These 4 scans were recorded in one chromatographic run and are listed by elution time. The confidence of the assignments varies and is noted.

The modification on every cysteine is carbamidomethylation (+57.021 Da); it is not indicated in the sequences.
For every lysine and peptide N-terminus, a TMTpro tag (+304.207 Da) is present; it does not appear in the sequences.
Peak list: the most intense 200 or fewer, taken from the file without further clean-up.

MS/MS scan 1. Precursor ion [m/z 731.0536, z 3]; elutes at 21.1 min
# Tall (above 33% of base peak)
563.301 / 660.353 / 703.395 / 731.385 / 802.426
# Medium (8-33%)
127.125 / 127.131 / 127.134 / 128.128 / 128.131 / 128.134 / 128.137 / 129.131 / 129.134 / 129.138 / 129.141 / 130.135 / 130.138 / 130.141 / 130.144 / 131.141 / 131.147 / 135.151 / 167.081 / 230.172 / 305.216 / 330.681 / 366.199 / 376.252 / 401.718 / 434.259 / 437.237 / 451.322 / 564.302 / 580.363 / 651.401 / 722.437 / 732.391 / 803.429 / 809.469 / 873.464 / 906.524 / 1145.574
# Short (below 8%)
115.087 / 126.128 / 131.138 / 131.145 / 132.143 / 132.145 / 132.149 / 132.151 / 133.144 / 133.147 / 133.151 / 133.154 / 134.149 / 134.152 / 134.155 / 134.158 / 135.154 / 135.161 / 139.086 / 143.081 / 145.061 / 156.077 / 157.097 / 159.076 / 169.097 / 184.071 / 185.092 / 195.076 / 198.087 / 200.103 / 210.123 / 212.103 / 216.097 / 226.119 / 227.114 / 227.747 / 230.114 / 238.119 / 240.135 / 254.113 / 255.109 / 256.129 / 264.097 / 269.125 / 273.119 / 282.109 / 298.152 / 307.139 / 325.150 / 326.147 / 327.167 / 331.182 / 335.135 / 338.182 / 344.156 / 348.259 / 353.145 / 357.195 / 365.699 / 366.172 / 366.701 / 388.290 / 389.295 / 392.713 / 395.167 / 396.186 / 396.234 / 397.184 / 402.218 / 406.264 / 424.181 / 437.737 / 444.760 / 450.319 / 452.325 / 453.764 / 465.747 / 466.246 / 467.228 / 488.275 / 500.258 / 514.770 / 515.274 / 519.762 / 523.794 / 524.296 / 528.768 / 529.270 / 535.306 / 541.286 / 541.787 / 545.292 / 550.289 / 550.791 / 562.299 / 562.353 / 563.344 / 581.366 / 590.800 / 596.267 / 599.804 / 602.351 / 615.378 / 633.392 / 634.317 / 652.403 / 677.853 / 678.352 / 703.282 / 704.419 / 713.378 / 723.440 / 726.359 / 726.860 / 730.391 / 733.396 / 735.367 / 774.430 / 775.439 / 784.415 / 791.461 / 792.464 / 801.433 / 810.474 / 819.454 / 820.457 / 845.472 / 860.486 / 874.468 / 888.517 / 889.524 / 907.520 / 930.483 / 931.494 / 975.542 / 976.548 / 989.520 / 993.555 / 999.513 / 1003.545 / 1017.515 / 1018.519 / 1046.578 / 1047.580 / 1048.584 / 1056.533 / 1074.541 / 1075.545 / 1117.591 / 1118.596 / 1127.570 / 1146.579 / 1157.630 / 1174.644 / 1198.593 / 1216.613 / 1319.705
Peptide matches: unknown

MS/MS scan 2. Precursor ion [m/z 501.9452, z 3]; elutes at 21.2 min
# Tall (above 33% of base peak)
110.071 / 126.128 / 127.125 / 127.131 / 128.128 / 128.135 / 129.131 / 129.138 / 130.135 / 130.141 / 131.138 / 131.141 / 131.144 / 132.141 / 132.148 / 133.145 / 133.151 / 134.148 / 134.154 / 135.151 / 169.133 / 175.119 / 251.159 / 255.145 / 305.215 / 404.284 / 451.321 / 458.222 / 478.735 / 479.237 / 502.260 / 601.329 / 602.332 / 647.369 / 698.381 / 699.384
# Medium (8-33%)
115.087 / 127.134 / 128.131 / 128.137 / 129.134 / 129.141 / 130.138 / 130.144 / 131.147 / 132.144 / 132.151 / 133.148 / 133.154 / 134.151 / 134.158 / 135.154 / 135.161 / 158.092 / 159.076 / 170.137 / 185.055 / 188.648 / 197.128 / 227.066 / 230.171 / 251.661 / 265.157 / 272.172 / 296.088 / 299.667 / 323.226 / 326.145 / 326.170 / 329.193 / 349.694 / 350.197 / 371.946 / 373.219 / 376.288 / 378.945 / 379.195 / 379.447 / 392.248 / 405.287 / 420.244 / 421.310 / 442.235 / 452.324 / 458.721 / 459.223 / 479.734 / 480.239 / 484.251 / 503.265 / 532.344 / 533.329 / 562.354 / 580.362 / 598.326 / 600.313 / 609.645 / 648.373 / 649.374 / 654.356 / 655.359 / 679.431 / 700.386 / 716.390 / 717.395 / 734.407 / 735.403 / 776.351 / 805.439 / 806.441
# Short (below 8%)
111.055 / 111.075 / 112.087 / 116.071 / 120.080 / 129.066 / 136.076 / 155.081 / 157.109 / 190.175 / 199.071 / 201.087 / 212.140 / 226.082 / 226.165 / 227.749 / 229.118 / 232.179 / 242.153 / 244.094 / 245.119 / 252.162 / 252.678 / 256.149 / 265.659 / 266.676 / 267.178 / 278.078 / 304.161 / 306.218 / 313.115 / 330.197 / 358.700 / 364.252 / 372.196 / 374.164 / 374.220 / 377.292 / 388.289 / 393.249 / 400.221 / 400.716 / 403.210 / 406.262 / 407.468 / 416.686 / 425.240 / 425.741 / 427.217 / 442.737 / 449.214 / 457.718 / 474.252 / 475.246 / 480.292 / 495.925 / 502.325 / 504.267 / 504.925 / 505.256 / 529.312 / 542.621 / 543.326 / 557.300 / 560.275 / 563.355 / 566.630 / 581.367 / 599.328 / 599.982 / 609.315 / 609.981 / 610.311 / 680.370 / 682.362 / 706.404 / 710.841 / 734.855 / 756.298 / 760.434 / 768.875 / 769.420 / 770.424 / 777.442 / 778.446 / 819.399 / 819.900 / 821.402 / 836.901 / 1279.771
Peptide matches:
1. VQDSAPVETPR as its M+1 isotope (prob. 0.99)
PTMs: only the fixed ones; Monoisotopic mass: 1501.8061 Da; Bond coverage: 9 of 10; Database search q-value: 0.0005; Protein: Heme oxygenase 1 (HMOX1, P09601)
Annotation: 175.119 y(1) | 272.172 y(2) | 373.219 y(3) | 601.329 y(5) | 698.381 y(6) | 349.694 y(6)²⁺ | 769.420 y(7) | 404.284 b(1) | 532.344 b(2) | 647.369 b(3) | 734.407 b(4) | 805.439 b(5) | 157.109 y(1)-H2O | 158.092 y(1)-NH3 | 255.145 y(2)-NH3 | 484.251 y(4)-H2O | 680.370 y(6)-H2O | 716.390 b(4)-H2O | 376.288 a(1) | 706.404 a(4) | 777.442 a(5) | 326.170 internal PVE | 427.217 internal PVET | 112.087 R-NH3 immonium | 305.215 whole tag | 126.128 reporter | 127.125 reporter | 127.131 reporter | 127.134 reporter | 128.128 reporter | 128.131 reporter | 128.135 reporter | 128.137 reporter | 129.131 reporter | 129.134 reporter | 129.138 reporter | 129.141 reporter | 130.135 reporter | 130.138 reporter | 130.141 reporter | 130.144 reporter | 131.138 reporter | 131.141 reporter | 131.144 reporter | 131.147 reporter | 132.141 reporter | 132.144 reporter | 132.148 reporter | 132.151 reporter | 133.145 reporter | 133.148 reporter | 133.151 reporter | 133.154 reporter | 134.148 reporter | 134.151 reporter | 134.154 reporter | 134.158 reporter | 135.151 reporter | 135.154 reporter | 135.161 reporter | 256.149 y(2)-NH3 M+1 | 306.218 whole tag M+1 | 350.197 y(6)²⁺ M+1 | 374.220 y(3) M+1 | 377.292 a(1) M+1 | 405.287 b(1) M+1 | 602.332 y(5) M+1 | 648.373 b(3) M+1 | 649.374 b(3) M+2 | 699.384 y(6) M+1 | 700.386 y(6) M+2 | 717.395 b(4)-H2O M+1 | 770.424 y(7) M+1 | 778.446 a(5) M+1 | 806.441 b(5) M+1

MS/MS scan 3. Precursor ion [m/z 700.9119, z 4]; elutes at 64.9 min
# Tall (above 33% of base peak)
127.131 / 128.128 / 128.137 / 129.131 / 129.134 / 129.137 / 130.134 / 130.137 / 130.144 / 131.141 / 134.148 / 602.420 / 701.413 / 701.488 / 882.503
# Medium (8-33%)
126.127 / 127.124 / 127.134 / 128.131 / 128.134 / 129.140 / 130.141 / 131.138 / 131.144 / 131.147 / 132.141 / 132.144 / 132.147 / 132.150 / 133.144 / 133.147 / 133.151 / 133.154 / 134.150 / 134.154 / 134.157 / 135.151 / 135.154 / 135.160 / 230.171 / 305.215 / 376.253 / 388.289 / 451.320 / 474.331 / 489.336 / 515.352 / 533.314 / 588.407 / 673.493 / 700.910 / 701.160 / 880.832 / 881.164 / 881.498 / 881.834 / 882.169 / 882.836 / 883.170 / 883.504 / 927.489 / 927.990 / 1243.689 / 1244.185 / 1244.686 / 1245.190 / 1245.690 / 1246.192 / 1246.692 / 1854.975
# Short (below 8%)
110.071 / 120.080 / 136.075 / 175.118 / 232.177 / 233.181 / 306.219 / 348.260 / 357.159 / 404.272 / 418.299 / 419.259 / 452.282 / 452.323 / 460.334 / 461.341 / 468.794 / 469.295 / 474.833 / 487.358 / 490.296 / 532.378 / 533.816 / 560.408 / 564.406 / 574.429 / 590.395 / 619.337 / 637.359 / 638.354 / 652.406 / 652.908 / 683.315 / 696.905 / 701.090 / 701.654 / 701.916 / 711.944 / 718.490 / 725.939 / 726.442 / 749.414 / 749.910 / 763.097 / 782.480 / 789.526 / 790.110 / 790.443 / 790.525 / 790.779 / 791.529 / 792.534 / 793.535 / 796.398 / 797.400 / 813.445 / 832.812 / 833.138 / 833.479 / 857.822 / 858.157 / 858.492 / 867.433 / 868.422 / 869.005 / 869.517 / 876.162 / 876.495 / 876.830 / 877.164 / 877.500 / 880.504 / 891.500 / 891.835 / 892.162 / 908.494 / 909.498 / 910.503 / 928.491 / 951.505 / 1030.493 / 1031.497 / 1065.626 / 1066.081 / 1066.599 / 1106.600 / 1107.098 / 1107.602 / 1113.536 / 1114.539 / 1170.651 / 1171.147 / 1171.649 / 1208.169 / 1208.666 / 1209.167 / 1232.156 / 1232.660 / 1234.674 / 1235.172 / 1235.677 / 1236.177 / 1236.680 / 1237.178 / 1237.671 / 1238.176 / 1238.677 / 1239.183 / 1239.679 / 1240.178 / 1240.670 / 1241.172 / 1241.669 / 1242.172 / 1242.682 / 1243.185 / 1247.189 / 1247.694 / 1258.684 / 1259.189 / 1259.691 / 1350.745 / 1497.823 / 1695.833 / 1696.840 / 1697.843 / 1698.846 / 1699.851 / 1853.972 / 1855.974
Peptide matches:
1. PIKPMQFLGDEETVRK (prob. 0.99)
PTMs: only the fixed ones; Monoisotopic mass: 2799.6139 Da; Bond coverage: 10 of 15; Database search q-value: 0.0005; Protein: Phosphoglycerate mutase 1 (PGAM1, P18669)
Annotation: 451.320 y(1) | 404.272 y(4)²⁺ | 468.794 y(5)²⁺ | 1065.626 y(6) | 533.314 y(6)²⁺ | 1237.671 y(8) | 619.337 y(8)²⁺ | 1350.745 y(9) | 1497.823 y(10) | 749.414 y(10)²⁺ | 813.445 y(11)²⁺ | 1853.972 y(13) | 927.489 y(13)²⁺ | 515.352 b(2) | 474.331 b(3)²⁺ | 652.406 b(6)²⁺ | 725.939 b(7)²⁺ | 782.480 b(8)²⁺ | 590.395 y(2)-NH3 | 789.526 y(4)-H2O | 487.358 a(2) | 700.910 prec⁴⁺ | 357.159 internal PMQ | 120.080 F immonium | 305.215 whole tag | 126.127 reporter | 127.124 reporter | 127.131 reporter | 127.134 reporter | 128.128 reporter | 128.131 reporter | 128.134 reporter | 128.137 reporter | 129.131 reporter | 129.134 reporter | 129.137 reporter | 129.140 reporter | 130.134 reporter | 130.137 reporter | 130.141 reporter | 130.144 reporter | 131.138 reporter | 131.141 reporter | 131.144 reporter | 131.147 reporter | 132.141 reporter | 132.144 reporter | 132.147 reporter | 132.150 reporter | 133.144 reporter | 133.147 reporter | 133.151 reporter | 133.154 reporter | 134.148 reporter | 134.150 reporter | 134.154 reporter | 134.157 reporter | 135.151 reporter | 135.154 reporter | 135.160 reporter | 306.219 whole tag M+1 | 452.323 y(1) M+1 | 469.295 y(5)²⁺ M+1 | 474.833 b(3)²⁺ M+1 | 533.816 y(6)²⁺ M+1 | 652.908 b(6)²⁺ M+1 | 701.160 prec⁴⁺ M+1 | 701.413 prec⁴⁺ M+2 | 726.442 b(7)²⁺ M+1 | 749.910 y(10)²⁺ M+1 | 927.990 y(13)²⁺ M+1 | 928.491 y(13)²⁺ M+2 | 1238.677 y(8) M+1 | 1239.679 y(8) M+2 | 1854.975 y(13) M+1 | 1855.974 y(13) M+2

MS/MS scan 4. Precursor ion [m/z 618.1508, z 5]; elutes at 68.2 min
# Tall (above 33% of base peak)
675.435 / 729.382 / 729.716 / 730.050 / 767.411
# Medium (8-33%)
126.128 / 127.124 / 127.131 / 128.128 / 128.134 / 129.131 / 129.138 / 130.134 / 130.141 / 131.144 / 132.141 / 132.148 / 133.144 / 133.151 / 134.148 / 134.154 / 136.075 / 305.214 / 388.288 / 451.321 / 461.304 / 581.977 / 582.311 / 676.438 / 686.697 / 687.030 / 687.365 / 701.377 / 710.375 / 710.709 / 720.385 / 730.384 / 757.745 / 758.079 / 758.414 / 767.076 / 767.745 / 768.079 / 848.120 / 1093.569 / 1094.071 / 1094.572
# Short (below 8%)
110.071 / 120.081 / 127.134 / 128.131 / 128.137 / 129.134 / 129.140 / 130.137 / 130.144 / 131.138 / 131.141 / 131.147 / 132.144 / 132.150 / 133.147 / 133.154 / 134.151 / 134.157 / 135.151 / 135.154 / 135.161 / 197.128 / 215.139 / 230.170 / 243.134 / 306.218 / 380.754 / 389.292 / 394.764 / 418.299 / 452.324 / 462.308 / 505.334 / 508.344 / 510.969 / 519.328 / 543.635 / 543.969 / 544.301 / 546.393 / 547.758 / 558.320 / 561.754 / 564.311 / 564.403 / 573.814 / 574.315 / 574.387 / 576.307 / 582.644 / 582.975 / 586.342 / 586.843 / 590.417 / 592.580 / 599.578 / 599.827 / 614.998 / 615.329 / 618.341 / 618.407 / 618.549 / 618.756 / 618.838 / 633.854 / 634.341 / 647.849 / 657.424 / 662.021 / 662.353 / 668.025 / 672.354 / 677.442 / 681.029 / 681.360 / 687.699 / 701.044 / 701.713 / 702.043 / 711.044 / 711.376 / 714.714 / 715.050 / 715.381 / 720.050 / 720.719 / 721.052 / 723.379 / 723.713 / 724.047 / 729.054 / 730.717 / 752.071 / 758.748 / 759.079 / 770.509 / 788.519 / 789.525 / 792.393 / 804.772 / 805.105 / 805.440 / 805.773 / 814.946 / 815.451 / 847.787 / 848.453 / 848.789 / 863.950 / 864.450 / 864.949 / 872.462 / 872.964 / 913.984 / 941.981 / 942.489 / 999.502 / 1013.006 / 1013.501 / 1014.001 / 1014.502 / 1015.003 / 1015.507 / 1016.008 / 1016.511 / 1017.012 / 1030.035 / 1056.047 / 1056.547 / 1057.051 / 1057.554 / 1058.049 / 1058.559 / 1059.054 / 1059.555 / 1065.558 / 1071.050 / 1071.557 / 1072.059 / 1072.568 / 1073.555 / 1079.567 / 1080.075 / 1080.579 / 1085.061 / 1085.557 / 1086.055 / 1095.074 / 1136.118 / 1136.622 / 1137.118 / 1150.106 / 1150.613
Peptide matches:
1. IVSRPEELREDDVGTGAGLLE(-h2o)IK (prob. 0.90)
PTMs: dehydration on E21; Monoisotopic mass: 3085.7269 Da; Bond coverage: 13 of 22; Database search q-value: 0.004; Protein: T-complex protein 1 subunit gamma (CCT3, P49368)
Annotation: 451.321 y(1) | 564.403 y(2) | 675.435 y(3) | 788.519 y(4) | 394.764 y(4)²⁺ | 418.299 b(1) | 380.754 b(4)²⁺ | 558.320 b(7)²⁺ | 814.946 b(11)²⁺ | 543.635 b(11)³⁺ | 872.462 b(12)²⁺ | 581.977 b(12)³⁺ | 614.998 b(13)³⁺ | 686.697 b(16)³⁺ | 710.375 b(17)³⁺ | 1093.569 b(18)²⁺ | 729.382 b(18)³⁺ | 1150.106 b(19)²⁺ | 767.076 b(19)³⁺ | 804.772 b(20)³⁺ | 546.393 y(2)-H2O | 657.424 y(3)-H2O | 770.509 y(4)-H2O | 863.950 b(12)-NH3²⁺ | 1056.047 b(17)-H2O²⁺ | 1085.061 b(18)-NH3²⁺ | 305.214 whole tag | 126.128 reporter | 127.124 reporter | 127.131 reporter | 127.134 reporter | 128.128 reporter | 128.131 reporter | 128.134 reporter | 128.137 reporter | 129.131 reporter | 129.134 reporter | 129.138 reporter | 129.140 reporter | 130.134 reporter | 130.137 reporter | 130.141 reporter | 130.144 reporter | 131.138 reporter | 131.141 reporter | 131.144 reporter | 131.147 reporter | 132.141 reporter | 132.144 reporter | 132.148 reporter | 132.150 reporter | 133.144 reporter | 133.147 reporter | 133.151 reporter | 133.154 reporter | 134.148 reporter | 134.151 reporter | 134.154 reporter | 134.157 reporter | 135.151 reporter | 135.154 reporter | 135.161 reporter | 306.218 whole tag M+1 | 452.324 y(1) M+1 | 543.969 b(11)³⁺ M+1 | 544.301 b(11)³⁺ M+2 | 582.311 b(12)³⁺ M+1 | 582.644 b(12)³⁺ M+2 | 582.975 b(12)³⁺ M+3 | 615.329 b(13)³⁺ M+1 | 676.438 y(3) M+1 | 677.442 y(3) M+2 | 687.030 b(16)³⁺ M+1 | 687.365 b(16)³⁺ M+2 | 687.699 b(16)³⁺ M+3 | 710.709 b(17)³⁺ M+1 | 711.044 b(17)³⁺ M+2 | 711.376 b(17)³⁺ M+3 | 729.716 b(18)³⁺ M+1 | 730.050 b(18)³⁺ M+2 | 730.384 b(18)³⁺ M+3 | 767.411 b(19)³⁺ M+1 | 767.745 b(19)³⁺ M+2 | 768.079 b(19)³⁺ M+3 | 789.525 y(4) M+1 | 805.105 b(20)³⁺ M+1 | 805.440 b(20)³⁺ M+2 | 805.773 b(20)³⁺ M+3 | 815.451 b(11)²⁺ M+1 | 864.450 b(12)-NH3²⁺ M+1 | 864.949 b(12)-NH3²⁺ M+2 | 872.964 b(12)²⁺ M+1 | 1056.547 b(17)-H2O²⁺ M+1 | 1057.051 b(17)-H2O²⁺ M+2 | 1057.554 b(17)-H2O²⁺ M+3 | 1085.557 b(18)-NH3²⁺ M+1 | 1086.055 b(18)-NH3²⁺ M+2 | 1094.071 b(18)²⁺ M+1 | 1094.572 b(18)²⁺ M+2 | 1095.074 b(18)²⁺ M+3 | 1150.613 b(19)²⁺ M+1

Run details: Sample organism: Homo sapiens. The proteins were cleaved with trypsin. Method used for fragmentation: HCD.